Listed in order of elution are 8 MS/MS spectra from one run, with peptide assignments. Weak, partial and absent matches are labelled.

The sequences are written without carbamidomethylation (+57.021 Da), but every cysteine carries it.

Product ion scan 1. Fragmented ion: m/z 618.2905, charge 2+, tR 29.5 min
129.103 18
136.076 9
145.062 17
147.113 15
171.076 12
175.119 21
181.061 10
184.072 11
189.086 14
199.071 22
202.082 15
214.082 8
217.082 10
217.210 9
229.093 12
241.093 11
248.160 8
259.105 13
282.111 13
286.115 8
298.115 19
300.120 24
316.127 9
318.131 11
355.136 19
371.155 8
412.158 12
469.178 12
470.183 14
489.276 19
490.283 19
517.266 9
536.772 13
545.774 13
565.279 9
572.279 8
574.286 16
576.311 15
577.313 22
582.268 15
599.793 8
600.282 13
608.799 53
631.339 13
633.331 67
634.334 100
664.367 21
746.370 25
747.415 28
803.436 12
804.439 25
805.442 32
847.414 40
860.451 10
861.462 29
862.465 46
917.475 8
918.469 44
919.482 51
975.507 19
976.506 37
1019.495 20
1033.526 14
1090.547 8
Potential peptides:
* (ac)-SSTATDANDAIK (75%)
Peak identities:
ion	m/z
y1	147.113
y6	631.339
y7	746.370
y8	847.414
y9	918.469
y10	1019.495
b2	217.082
b3	318.131
y1-18	129.103
b2-18	199.071
b3-18	300.120
b4-18	371.155
a2	189.086

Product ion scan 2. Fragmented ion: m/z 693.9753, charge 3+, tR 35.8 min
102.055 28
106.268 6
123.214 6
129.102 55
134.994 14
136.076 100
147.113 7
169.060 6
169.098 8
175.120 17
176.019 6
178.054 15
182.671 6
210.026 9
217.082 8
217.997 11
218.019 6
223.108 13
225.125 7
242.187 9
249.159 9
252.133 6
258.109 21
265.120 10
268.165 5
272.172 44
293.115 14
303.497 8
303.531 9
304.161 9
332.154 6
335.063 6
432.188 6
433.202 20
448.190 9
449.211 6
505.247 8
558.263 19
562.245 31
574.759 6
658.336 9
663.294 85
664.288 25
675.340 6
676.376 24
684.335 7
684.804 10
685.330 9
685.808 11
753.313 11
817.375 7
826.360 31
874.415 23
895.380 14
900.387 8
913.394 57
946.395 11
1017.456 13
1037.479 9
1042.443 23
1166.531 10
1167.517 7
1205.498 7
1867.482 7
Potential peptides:
* LKEGTESEYESYTEEER with an M+1 precursor (98%)
Monoisotopic mass: 2077.8964 Da
Peak identities:
ion	m/z
y1	175.120
y2	304.161
y3	433.202
y4	562.245
y5	663.294
y5^2	332.154
y6	826.360
y7	913.394
y8	1042.443
y9	1205.498
b2	242.187
b6	658.336
b8	874.415
b9	1037.479
b10	1166.531
y7-18	895.380
y7-18^2	448.190
b10-18^2	574.759
int. ES	217.082
int. YT	265.120
int. EY	293.115
immonium E	102.055
immonium Y	136.076

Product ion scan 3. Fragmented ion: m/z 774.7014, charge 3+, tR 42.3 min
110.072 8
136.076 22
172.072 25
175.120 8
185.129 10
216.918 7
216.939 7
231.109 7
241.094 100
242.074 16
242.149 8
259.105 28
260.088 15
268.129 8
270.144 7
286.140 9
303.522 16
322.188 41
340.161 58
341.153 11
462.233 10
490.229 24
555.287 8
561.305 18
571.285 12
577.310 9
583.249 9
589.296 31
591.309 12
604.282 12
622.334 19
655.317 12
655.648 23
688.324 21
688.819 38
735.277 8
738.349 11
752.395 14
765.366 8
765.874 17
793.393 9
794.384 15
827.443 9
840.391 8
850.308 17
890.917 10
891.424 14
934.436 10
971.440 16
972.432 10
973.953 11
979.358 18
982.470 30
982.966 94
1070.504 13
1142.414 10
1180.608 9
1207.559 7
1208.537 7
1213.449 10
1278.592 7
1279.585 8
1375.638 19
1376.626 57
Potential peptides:
* NGSVPSTGFVPAGNQDGN(deam)GKDFR (90%)
Monoisotopic mass: 2321.0673 Da; Precursor error: +6.5 ppm
Peak identities:
ion	m/z
y1	175.120
y2	322.188
y5	622.334
y7	794.384
y11	1208.537
y12	1279.585
y13	1376.626
y13^2	688.819
y14^2	738.349
y16^2	840.391
y17^2	890.917
y18^2	934.436
y19^2	982.966
b2	172.072
b3	259.105
y19-18^2	973.953
b3-18	241.094
b3-17	242.074
b4-18	340.161
a3	231.109
int. PST-18	268.129
int. PST	286.140
int. PSTGF	490.229
int. PAGNQD	583.249
y17^2 13C	891.424

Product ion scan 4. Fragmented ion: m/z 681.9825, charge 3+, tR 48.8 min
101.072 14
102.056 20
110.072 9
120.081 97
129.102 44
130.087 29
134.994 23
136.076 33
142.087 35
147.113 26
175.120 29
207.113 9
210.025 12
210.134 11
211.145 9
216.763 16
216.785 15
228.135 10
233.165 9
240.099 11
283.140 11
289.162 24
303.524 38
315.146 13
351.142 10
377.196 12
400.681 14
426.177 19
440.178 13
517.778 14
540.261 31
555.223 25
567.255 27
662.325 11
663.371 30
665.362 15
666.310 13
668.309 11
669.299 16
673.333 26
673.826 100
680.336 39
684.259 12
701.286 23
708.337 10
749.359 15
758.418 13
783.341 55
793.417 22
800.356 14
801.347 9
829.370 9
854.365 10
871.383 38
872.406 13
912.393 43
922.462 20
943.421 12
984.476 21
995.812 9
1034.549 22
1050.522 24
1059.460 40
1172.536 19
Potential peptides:
* DKNDNNVALFENEYAMR with an M+1 precursor (99%)
Monoisotopic mass: 2041.9164 Da
Peak identities:
ion	m/z
y1	175.120
y3	377.196
y4	540.261
y5	669.299
y6	783.341
y7	912.393
y8	1059.460
y9	1172.536
b6	701.286
b6^2	351.142
b7	800.356
b7^2	400.681
b8	871.383
b9	984.476
b6-17	684.259
b8-17	854.365
immonium E	102.056
immonium F	120.081
immonium Y	136.076

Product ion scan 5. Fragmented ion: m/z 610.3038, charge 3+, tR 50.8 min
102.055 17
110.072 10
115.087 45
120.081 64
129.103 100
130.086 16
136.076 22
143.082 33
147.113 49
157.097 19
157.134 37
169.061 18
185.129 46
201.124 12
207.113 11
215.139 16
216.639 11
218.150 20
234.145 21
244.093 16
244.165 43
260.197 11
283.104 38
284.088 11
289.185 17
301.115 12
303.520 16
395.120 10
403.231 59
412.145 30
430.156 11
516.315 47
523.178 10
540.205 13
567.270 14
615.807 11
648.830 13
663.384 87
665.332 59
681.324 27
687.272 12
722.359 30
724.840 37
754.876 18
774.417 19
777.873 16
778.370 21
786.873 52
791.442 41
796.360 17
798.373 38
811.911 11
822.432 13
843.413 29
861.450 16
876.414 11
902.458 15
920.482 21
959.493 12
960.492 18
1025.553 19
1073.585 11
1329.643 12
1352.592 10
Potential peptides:
* AAIEM(ox)LSHSFYNTLSK with an M+1 precursor (90%)
Monoisotopic mass: 1826.8873 Da
Peak identities:
ion	m/z
y1	147.113
y2	234.145
y8	959.493
y11^2	648.830
y12^2	722.359
y13^2	786.873
y14^2	843.413
b2	143.082
y1-18	129.103
y1-17	130.086
y13-64^2	754.876
y13-18^2	777.873
y13-17^2	778.370
a2	115.087
immonium E	102.055
immonium H	110.072
immonium F	120.081
immonium Y	136.076
y8 13C	960.492

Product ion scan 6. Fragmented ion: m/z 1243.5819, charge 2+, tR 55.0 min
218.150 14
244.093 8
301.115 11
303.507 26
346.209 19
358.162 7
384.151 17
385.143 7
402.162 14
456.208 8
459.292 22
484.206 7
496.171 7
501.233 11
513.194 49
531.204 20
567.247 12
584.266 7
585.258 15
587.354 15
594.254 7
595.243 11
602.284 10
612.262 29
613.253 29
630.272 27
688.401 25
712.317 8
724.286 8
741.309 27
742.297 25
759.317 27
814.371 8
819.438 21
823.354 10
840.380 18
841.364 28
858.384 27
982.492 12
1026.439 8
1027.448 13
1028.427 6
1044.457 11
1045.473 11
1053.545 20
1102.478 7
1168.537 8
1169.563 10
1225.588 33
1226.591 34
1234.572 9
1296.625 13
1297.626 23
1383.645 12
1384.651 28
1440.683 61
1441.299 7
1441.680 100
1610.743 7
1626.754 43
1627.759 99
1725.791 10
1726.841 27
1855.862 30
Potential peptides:
* ETGNEVEVWGSAGDAYMTQLQAK with an M+2 precursor (99%)
Monoisotopic mass: 2483.1275 Da
Peak identities:
ion	m/z
y2	218.150
y3	346.209
y4	459.292
y5	587.354
y6	688.401
y7	819.438
y8	982.492
y9	1053.545
y11	1225.588
y12	1296.625
y13	1383.645
y14	1440.683
y15	1626.754
b4	402.162
b5	531.204
b6	630.272
b7	759.317
b8	858.384
b9	1044.457
b4-18	384.151
b5-18	513.194
b6-18	612.262
b6-17	613.253
b7-18	741.309
b7-17	742.297
b8-18	840.380
b8-17	841.364
int. NE	244.093
int. GNE	301.115
int. EVE	358.162
y11 13C	1226.591
y12 13C	1297.626
y13 13C	1384.651
y14 13C	1441.680
y15 13C	1627.759

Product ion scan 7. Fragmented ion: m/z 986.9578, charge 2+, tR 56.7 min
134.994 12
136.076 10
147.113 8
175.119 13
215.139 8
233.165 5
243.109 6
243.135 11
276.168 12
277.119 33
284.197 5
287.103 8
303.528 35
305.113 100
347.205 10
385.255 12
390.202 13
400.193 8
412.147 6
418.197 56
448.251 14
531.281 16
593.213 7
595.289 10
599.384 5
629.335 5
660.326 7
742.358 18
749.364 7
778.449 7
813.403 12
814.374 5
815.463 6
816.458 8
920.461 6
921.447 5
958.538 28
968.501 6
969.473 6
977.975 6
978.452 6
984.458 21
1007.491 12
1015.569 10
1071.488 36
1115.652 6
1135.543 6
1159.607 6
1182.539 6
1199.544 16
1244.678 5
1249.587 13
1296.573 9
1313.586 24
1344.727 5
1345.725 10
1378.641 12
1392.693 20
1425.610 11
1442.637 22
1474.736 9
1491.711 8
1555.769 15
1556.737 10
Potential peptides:
* (ac)-DFILENQSGNAFM(ox)TATR (85%)
Monoisotopic mass: 1971.8996 Da; Precursor error: +0.7 ppm
Peak identities:
ion	m/z
y1	175.119
y2	276.168
y3	347.205
y4	448.251
y5	595.289
y6	742.358
y7	813.403
y9	984.458
y10	1071.488
y11	1199.544
y12	1313.586
y13	1442.637
b2	305.113
b3	418.197
b4	531.281
b5	660.326
b12	1378.641
y9-64	920.461
y10-64	1007.491
y11-17	1182.539
y12-64	1249.587
y12-17	1296.573
y13-17	1425.610
b2-18	287.103
b3-18	400.193
a2	277.119
a3	390.202
prec-17^2	978.452
int. LE-28	215.139
int. NQ	243.109
int. LE	243.135

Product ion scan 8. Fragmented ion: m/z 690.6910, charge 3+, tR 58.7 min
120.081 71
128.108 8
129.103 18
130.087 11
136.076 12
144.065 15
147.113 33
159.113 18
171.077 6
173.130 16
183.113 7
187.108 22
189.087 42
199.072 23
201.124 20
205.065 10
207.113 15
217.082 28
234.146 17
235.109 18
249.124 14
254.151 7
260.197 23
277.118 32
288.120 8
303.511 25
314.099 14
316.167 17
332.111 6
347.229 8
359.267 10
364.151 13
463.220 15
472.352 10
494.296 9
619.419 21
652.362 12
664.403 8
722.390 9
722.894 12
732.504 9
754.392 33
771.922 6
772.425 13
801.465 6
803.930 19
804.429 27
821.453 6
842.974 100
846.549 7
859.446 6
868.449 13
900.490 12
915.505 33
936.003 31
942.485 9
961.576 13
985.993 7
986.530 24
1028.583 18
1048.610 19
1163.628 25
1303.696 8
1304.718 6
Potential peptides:
* VSFEVGM(ox)FQLGGHGLFLSK with an M+1 precursor (99%)
Monoisotopic mass: 2068.0452 Da
Peak identities:
ion	m/z
y1	147.113
y2	234.146
y3	347.229
y4	494.296
y6	664.403
y7	801.465
y9	915.505
y10	1028.583
y12^2	652.362
y14^2	754.392
y15^2	803.930
y16^2	868.449
b2	187.108
b4	463.220
y1-18	129.103
y1-17	130.087
y14-64^2	722.390
y15-64^2	771.922
y16-18^2	859.446
b3-18	316.167
a2	159.113
int. SFE	364.151
immonium F	120.081
y14-64^2 13C	722.894
y15-64^2 13C	772.425
y15^2 13C	804.429

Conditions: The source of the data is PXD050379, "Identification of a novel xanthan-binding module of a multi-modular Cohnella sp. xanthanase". This one is from Cohnella sp. Conditions of this sample: strain: 56 VKM B-36720; genome: JAZDQE000000000; material: culture supernatant (secretome); extract: in-gel tryptic digest. Digestion enzyme: trypsin. The fragmentation method was HCD, and the measurements were made on Q Exactive HF.